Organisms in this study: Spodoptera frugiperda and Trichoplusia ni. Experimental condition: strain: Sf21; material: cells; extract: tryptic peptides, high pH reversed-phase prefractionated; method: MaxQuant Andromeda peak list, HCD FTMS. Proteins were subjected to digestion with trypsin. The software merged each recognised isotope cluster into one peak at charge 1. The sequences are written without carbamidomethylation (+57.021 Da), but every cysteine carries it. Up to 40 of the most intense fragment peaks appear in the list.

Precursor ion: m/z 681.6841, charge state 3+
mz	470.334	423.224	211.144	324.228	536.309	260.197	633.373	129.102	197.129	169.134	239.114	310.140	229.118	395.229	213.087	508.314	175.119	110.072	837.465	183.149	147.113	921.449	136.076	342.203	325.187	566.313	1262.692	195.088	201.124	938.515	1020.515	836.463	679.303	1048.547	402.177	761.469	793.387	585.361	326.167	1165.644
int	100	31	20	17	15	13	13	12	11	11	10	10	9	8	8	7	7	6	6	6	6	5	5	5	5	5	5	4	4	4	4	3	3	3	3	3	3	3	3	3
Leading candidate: THYYIM(+15.99)SEQLKPVYVR (0.90)
Modifications: oxidation on M6; Chemical formula: C94H143N23O26S; Calculated mass: 2042.0295 Da; Precursor mass error: +0.5 ppm; Explained intensity: 12%; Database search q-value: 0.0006
Peak identities: 175.119: y(1) +R, 633.373: y(5), 761.469: y(6) +K, 239.114: b(2) +TH, 402.177: b(3) +Y, 110.072: imm. H, 136.076: imm. Y